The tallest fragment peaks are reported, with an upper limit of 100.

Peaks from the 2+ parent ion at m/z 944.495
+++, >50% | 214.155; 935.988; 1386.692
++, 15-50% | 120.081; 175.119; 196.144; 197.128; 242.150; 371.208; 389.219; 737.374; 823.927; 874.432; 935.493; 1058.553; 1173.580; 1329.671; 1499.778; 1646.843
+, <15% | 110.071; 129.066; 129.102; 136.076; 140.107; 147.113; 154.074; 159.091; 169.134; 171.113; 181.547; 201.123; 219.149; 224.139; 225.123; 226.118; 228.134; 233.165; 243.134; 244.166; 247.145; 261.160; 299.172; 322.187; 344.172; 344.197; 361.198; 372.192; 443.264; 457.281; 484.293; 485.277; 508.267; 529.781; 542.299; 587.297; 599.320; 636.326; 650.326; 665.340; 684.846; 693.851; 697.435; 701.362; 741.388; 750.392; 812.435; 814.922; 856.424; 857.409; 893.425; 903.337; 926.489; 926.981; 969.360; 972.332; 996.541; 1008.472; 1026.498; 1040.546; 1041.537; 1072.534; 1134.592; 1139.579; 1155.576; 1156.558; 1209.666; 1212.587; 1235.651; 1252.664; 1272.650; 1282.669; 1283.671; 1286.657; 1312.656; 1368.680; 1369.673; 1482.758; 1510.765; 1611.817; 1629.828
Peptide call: QIFLGGVDK[+56.0262]HTQFWR
Assignment confidence: 90%
Mods: propionylation on K9; Calculated mass: 1886.9792 Da; Intensity explained: 84%; Bond coverage: 13 of 14; Protein: ADP/ATP translocase 3 (SLC25A6, P12236); Measured neutral mass: 1886.975 Da; Stretches of unproven order: Q1-I2
Peaks accounted for: y11 at 1386.692, precursor-17(2+) at 935.988, a2 at 214.155, y7 at 1058.553, y8 at 1173.580, b2 at 242.150, y12 at 1499.778, y13 at 1646.843, F immonium at 120.081, precursor-18(2+) at 935.493, y6 at 874.432, y10 at 1329.671, b3 at 389.219, y5 at 737.374, y13(2+) at 823.927, b3-18 at 371.208, y1 at 175.119, b3-17 at 372.192, y4 at 636.326, y3 at 508.267, b2-18 at 224.139, y11(2+) at 693.851, y12(2+) at 750.392, y2 at 361.198, y9 at 1272.650, internal IF-28 at 233.165, H immonium at 110.071, internal IF at 261.160, y10(2+) at 665.340, y11-17 at 1369.673, b6-17 at 599.320, b5-17 at 542.299, y11-18(2+) at 684.846, y11-18 at 1368.680, b4-17 at 485.277, b10-17 at 1134.592, b2-17 at 225.123, y13-18(2+) at 814.922, y12-18(2+) at 741.388, y6-17 at 857.409, y7(2+) at 529.781, b4-18 at 484.293, y8(2+) at 587.297, b8-18 at 812.435, y7-18 at 1040.546, y6-18 at 856.424, y7-17 at 1041.537, internal LGG at 228.134, y8-17 at 1156.558, y13-17 at 1629.828, internal K[+56.0262]H at 322.187, b13-17 at 1510.765, y2-17 at 344.172, y10-17 at 1312.656, y8-18 at 1155.576, b11-17 at 1235.651, y12-17 at 1482.758, internal LG at 171.113, b11 at 1252.664, W immonium at 159.091

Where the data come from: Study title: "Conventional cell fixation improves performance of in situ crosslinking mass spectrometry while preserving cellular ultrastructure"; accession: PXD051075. Organisms in this study: Escherichia coli and Homo sapiens. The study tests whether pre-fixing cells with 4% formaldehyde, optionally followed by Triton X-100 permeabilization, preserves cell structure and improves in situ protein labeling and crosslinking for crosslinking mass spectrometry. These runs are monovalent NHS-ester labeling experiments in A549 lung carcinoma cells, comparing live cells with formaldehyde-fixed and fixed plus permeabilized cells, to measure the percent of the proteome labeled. Cleavage enzyme: trypsin. Acquisition details: instrument Orbitrap Eclipse, fragmentation HCD.